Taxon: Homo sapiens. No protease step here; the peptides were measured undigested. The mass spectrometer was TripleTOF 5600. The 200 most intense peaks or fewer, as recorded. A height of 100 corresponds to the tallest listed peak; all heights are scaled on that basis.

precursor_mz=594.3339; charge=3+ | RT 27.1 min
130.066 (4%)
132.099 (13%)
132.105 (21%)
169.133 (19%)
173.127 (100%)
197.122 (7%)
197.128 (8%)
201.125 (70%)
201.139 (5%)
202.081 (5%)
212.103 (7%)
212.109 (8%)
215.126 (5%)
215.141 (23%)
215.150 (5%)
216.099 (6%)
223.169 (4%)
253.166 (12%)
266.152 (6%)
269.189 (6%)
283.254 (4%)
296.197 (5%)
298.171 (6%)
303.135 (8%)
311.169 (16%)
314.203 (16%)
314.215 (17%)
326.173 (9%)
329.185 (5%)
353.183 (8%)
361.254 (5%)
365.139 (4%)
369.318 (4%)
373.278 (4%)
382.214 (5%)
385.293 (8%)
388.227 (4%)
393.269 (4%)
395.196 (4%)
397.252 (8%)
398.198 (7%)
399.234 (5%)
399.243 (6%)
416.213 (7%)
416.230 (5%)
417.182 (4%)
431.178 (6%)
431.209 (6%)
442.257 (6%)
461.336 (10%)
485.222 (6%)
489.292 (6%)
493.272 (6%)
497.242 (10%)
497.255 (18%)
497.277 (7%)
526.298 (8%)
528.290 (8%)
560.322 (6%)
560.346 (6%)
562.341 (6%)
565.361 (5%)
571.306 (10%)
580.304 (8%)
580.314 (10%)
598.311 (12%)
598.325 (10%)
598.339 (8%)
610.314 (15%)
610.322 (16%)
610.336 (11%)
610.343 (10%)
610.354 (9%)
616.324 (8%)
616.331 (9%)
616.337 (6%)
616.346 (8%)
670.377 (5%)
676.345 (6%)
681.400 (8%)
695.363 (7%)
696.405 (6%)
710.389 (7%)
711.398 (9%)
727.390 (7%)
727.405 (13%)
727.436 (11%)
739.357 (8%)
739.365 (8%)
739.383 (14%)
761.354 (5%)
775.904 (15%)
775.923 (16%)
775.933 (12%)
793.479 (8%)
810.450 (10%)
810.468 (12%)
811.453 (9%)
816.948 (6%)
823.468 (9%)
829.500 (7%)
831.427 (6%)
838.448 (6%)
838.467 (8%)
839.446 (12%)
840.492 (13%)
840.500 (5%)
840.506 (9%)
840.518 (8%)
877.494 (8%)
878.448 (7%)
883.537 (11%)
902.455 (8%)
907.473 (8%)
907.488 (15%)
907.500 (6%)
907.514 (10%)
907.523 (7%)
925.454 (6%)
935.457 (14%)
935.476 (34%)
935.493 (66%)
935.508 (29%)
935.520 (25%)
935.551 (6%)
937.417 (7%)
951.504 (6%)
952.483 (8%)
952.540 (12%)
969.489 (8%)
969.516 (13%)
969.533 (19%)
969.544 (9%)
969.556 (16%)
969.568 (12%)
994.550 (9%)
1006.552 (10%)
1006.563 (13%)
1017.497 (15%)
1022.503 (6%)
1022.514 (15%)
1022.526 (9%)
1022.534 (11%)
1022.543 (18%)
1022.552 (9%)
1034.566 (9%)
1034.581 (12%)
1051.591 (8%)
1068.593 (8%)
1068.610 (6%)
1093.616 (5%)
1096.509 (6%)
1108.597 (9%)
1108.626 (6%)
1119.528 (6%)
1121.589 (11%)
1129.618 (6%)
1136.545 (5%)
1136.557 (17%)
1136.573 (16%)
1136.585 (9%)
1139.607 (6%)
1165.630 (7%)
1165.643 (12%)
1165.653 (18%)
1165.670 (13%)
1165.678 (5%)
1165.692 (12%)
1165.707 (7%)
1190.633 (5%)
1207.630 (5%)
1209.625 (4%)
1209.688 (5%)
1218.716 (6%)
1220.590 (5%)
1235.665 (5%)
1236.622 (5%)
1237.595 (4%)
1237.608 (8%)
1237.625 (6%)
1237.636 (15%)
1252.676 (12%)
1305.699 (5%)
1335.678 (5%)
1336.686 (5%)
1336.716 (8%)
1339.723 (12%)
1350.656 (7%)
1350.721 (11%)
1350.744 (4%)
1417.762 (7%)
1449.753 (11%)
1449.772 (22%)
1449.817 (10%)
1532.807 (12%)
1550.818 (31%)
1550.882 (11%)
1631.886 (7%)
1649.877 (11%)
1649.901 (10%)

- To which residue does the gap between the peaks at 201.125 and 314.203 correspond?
  gap=113.078; residue=leucine or isoleucine (L/I); residue mass=113.084

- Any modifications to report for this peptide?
  Negative.

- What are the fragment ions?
  y_1 (132.099), y_4 (442.257), y_5 (571.306), y_6 (727.405), y_7 (840.492), y_8 (969.533), y_9 (1068.593), y_10 (1165.653), y_11 (1252.676), b_2 (201.125), b_3 (314.203), b_6 (616.331), b_12 (1339.723), b_12²⁺ (670.377), b_14 (1550.818), b_14²⁺ (775.904), b_15 (1649.877), y_6-NH3 (710.389), y_7-NH3 (823.468), y_8-H2O (951.504), y_8-NH3 (952.483), y_9-NH3 (1051.591), y_9-NH3²⁺ (526.298), y_11-NH3 (1235.665), y_13-H2O (1449.772), b_3-H2O (296.197), b_4-H2O (397.252), b_6-H2O (598.325), b_7-H2O (695.363), b_14-H2O (1532.807), b_15-H2O (1631.886), b_15-NH3²⁺ (816.948), a_2 (173.127), PNV internal (311.169), PVE internal (326.173), LTN internal (329.185), NSPV internal (398.198), ELR internal (399.234), LTNS internal (416.213), REPN internal (497.242)

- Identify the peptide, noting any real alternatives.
  TVLTNSPVELREPNVL
Conf.: 99%
Alternatives: -

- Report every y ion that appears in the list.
  y1, y4, y5, y6, y7, y8, y9, y10 and y11.

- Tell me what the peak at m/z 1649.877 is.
  m/z: 1649.877 | Ion: b_15 | Description: the first 15 residues (TVLTNSPVELREPNV), charge 1+